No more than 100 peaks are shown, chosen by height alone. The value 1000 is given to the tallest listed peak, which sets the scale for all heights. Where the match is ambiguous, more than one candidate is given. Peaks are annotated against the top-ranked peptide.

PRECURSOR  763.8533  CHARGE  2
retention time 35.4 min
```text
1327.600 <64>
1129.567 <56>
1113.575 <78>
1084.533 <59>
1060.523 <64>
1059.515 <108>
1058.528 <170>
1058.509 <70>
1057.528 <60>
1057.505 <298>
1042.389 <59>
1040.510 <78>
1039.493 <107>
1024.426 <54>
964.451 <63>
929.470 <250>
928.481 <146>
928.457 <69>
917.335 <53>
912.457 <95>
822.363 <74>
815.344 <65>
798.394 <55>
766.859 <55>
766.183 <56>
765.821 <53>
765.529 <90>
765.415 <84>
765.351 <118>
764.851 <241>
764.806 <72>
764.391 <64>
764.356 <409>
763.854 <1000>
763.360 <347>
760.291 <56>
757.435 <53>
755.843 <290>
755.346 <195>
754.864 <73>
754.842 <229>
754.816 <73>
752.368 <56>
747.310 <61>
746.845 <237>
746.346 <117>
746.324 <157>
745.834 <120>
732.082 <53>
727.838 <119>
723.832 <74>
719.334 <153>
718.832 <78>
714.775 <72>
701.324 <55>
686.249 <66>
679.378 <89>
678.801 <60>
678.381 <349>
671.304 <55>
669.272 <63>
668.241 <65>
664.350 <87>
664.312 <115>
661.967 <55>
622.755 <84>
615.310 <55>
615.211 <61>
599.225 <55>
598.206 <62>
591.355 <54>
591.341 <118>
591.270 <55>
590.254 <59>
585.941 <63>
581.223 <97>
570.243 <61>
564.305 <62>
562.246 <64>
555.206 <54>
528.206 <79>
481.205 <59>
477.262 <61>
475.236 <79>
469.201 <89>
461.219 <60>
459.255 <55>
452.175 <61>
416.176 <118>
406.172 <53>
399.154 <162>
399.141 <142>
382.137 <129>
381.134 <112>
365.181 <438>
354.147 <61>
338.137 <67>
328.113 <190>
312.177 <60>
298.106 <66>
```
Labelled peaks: 298.106 -> b3 | 328.113 -> int(Q[Ammonia-loss]DT) | 338.137 -> int(SYS) | 365.181 -> y3 | 381.134 -> b4-H2O | 399.154 -> b4 | 452.175 -> b5-H2O | 581.223 -> b6-H2O | 591.355 -> y5 | 599.225 -> b6 | 615.310 -> y11^2+ | 664.312 -> y12-NH3^2+ | 668.241 -> b7-H2O | 678.381 -> y6 | 719.334 -> y13-H2O^2+ | 754.842 -> prec-H2O^2+ | 755.346 -> prec-H2O^2+ isotope | 755.843 -> prec-H2O^2+ 2nd isotope | 763.854 -> prec^2+ | 764.356 -> prec^2+ isotope | 764.851 -> prec^2+ 2nd isotope | 765.351 -> prec^2+ 3rd isotope | 928.481 -> y8 | 1039.493 -> y9-H2O | 1040.510 -> y9-NH3 | 1057.528 -> y9 | 1327.600 -> y12-NH3
Assignment: AQ[Ammonia-loss]DTAESYSLISMK (40%) / something unlisted (60%)

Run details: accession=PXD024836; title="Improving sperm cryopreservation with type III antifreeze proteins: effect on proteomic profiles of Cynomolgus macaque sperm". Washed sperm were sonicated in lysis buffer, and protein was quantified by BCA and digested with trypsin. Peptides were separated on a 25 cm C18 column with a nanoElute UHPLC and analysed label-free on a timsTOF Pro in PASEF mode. Conditions of this sample: organism: Macaca fascicularis; material: sperm. Cleaved with trypsin. The spectra were recorded on timsTOF Pro.